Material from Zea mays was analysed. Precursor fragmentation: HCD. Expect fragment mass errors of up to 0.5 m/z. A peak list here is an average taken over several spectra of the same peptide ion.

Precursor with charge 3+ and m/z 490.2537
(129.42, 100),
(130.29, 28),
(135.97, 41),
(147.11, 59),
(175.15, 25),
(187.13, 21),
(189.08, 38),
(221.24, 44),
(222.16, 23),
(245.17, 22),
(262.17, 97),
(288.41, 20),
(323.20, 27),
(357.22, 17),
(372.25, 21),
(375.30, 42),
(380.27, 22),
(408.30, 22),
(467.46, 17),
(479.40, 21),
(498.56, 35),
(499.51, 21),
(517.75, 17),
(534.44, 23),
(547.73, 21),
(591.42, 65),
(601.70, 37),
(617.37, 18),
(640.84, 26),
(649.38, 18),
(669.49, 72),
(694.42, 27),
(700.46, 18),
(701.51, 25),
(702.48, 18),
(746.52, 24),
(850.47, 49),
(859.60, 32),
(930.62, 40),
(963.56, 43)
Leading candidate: MGVGGHALEEIIDK
Certainty: 99%
PTMs: none
Chemical formula: C63H105N17O21S
Calculated monoisotopic mass: 1467.7392 Da
Share of listed intensity explained: 44%
Bond coverage: 11 of 13
Identified fragments: 147.11 [y1+], 262.17 [y2+], 375.30 [y3+], 617.37 [y5+], 746.52 [y6+], 859.60 [y7+], 930.62 [y8+], 534.44 [y9++], 591.42 [y11++], 640.84 [y12++], 669.49 [y13++], 189.08 [b2+], 288.41 [b3+], 547.73 [b11++], 357.22 [y3-H2O+]